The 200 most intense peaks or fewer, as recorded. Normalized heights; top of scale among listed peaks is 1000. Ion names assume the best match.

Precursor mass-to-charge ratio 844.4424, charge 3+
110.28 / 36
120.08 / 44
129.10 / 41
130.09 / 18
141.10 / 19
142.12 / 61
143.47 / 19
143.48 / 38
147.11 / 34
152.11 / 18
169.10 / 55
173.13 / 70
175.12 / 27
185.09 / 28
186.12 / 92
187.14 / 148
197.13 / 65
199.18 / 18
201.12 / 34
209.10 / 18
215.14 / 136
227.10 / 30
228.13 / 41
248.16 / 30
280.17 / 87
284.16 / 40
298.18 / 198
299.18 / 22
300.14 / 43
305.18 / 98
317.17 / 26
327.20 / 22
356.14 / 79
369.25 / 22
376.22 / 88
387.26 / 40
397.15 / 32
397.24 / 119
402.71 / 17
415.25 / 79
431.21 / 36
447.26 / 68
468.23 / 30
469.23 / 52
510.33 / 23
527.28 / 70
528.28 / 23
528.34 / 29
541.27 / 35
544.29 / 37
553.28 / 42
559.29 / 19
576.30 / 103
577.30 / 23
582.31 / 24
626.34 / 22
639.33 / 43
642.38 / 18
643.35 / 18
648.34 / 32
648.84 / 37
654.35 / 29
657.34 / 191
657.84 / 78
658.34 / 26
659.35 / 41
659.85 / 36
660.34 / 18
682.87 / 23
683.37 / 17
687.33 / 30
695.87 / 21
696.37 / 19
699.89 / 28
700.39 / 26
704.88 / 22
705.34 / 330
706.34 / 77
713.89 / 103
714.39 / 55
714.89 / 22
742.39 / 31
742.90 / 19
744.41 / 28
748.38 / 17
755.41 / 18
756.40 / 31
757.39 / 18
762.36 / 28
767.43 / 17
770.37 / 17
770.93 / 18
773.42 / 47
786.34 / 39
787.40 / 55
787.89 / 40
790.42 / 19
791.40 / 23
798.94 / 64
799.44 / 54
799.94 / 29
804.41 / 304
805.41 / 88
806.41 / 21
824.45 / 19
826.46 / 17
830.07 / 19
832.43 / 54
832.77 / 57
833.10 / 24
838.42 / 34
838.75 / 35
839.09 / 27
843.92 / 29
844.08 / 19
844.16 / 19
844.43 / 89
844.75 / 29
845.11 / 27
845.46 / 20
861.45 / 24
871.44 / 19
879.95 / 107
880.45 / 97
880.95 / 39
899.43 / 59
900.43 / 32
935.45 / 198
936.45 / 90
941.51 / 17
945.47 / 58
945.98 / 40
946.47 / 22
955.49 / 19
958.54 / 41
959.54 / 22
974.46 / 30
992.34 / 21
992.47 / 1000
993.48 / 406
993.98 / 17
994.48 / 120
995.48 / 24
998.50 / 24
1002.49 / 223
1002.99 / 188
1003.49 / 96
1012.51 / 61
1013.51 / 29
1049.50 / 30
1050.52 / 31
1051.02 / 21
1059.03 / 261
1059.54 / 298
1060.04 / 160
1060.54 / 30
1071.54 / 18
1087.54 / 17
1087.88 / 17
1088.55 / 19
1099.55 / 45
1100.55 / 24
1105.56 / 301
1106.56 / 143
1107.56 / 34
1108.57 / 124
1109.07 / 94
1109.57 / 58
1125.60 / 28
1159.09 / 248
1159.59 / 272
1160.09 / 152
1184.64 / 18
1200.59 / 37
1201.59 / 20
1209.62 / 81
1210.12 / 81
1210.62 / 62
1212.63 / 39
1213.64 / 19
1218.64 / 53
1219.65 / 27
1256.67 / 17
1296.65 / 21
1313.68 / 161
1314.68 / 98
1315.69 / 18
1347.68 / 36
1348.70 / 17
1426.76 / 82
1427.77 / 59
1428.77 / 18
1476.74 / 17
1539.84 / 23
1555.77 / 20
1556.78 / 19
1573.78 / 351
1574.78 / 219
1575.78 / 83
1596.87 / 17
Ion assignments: 147.11 y1 +K, 248.16 y2 +T, 305.18 y3 +G, 376.22 y4 +A, 447.26 y5 +A, 576.30 y6 +E, 705.34 y7 +E, 804.41 y8 +V, 402.71 y8 2+, 935.45 y9 +M, 468.23 y9 2+, 992.47 y10 +G, 1105.56 y11 +L, 553.28 y11 2+, 1218.64 y12 +I, 1347.68 y13 +E, 1476.74 y14 +E, 1573.78 y15 +P, 787.40 y15 2+, 879.95 y16 2+ +K(cam), 945.47 y17 2+ +M, 1002.49 y18 2+ +N, 1059.03 y19 2+ +L, 1108.57 y20 2+ +V, 1159.09 y21 2+ +T, 1209.62 y22 2+ +T, 215.14 b2 +IT, 415.25 b4 +TV, 528.34 b5 +L, 642.38 b6 +N, 773.42 b7 +M, 958.54 b8 +K(cam), 1184.64 b10 +PE, 1313.68 b11 +E, 657.34 b11 2+, 1426.76 b12 +I, 713.89 b12 2+, 1539.84 b13 +L, 1596.87 b14 +G, 798.94 b14 2+, 129.10 y1-H2O, 130.09 y1-NH3, 687.33 y7-H2O, 974.46 y10-H2O, 1087.54 y11-H2O, 1555.77 y15-H2O, 871.44 y16-NH3 2+, 1050.52 y19-NH3 2+, 197.13 b2-H2O, 298.18 b3-H2O, 397.24 b4-H2O, 510.33 b5-H2O, 755.41 b7-H2O, 756.40 b7-NH3, 941.51 b8-NH3, 1296.65 b11-NH3, 648.34 b11-H2O 2+, 648.84 b11-NH3 2+, 704.88 b12-H2O 2+, 790.42 b14-NH3 2+, 187.14 a2, 387.26 a4, 173.13 int(TV-CO), 201.12 int(TV), 227.10 int(PE), 228.13 int(LN), 317.17 int(MK(cam)), 327.20 int(VLN), 356.14 int(PEE), 431.21 int(NMK(cam)), 469.23 int(PEEI), 544.29 int(LNMK(cam)), 582.31 int(PEEIL), 639.33 int(PEEILG), 299.18 b3-H2O isotope, 577.30 y6 isotope, 657.84 b11 2+ isotope, 658.34 b11 2+ 2nd isotope, 706.34 y7 isotope, 714.39 b12 2+ isotope, 787.89 y15 2+ isotope, 799.44 b14 2+ isotope, 799.94 b14 2+ 2nd isotope, 805.41 y8 isotope, 806.41 y8 2nd isotope, 880.45 y16 2+ isotope, 880.95 y16 2+ 2nd isotope, 936.45 y9 isotope, 945.98 y17 2+ isotope, 959.54 b8 isotope, 993.48 y10 isotope, 994.48 y10 2nd isotope, 995.48 y10 3rd isotope, 1002.99 y18 2+ isotope, 1003.49 y18 2+ 2nd isotope, 1051.02 y19-NH3 2+ isotope, 1059.54 y19 2+ isotope, 1060.04 y19 2+ 2nd isotope, 1060.54 y19 2+ 3rd isotope, 1088.55 y11-H2O isotope, 1106.56 y11 isotope, 1107.56 y11 2nd isotope, 1109.07 y20 2+ isotope, 1109.57 y20 2+ 2nd isotope, 1159.59 y21 2+ isotope, 1160.09 y21 2+ 2nd isotope, 1210.12 y22 2+ isotope, 1210.62 y22 2+ 2nd isotope, 1219.65 y12 isotope, 1314.68 b11 isotope, 1315.69 b11 2nd isotope, 1427.77 b12 isotope, 1428.77 b12 2nd isotope, 1556.78 y15-H2O isotope, 1574.78 y15 isotope, 1575.78 y15 2nd isotope
Peptide: ITTVLNMK(cam)PEEILGMVEEAAGTK (90%)
Calculated mass: 2530.3023 Da
Error: +1.2 ppm
Explained intensity: 80%
Bonds covered: 22 of 22
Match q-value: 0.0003
Protein: Mitotic chromosome and X-chromosome-associated protein mix-1 (mix-1, Q09591)
Location: 151-173

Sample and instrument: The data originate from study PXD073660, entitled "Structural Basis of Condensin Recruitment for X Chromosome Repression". The sample was sourced from Caenorhabditis elegans. The peptides result from digestion with trypsin. Analysis was carried out on Orbitrap Ascend.